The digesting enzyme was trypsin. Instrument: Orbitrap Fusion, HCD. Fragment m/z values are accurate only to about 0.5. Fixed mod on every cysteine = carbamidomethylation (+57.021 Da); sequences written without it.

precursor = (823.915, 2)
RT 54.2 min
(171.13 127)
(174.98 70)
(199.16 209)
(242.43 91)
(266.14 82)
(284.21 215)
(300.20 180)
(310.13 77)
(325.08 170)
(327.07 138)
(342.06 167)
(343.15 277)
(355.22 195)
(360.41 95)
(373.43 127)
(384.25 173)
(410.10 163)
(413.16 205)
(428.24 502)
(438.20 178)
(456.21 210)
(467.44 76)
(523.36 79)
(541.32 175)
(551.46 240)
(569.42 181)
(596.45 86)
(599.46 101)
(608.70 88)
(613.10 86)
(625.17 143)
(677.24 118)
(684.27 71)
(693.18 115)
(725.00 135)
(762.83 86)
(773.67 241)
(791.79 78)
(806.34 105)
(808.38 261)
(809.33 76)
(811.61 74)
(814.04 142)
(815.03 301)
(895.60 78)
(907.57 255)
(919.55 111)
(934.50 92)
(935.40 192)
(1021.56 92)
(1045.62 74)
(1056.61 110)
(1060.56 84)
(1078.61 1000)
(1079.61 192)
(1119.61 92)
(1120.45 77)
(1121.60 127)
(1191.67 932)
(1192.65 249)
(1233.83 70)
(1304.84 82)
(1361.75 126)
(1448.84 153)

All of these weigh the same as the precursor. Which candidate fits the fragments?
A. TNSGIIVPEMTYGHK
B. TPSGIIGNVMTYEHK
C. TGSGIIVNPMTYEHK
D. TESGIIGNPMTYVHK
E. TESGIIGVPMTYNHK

Choose B, TPSGIIGNVMTYEHK.

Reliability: confident
What each peak is:
y2	284.21
y3	413.16
y5	677.24
y6	808.38
y7	907.57
y8	1021.56
y9	1078.61
y10	1191.67
y10^2+	596.45
y11	1304.84
y12	1361.75
y13	1448.84
y13^2+	725.00
y14^2+	773.67
b2	199.16
b4	343.15
b5	456.21
b6	569.42
y2-H2O	266.14
y9-H2O	1060.56
b5-H2O	438.20
b6-H2O	551.46
a2	171.13
a5	428.24
a6	541.32
a9	811.61
parent-H2O^2+	815.03
y6 isotope	809.33
y9 isotope	1079.61
y10 isotope	1192.65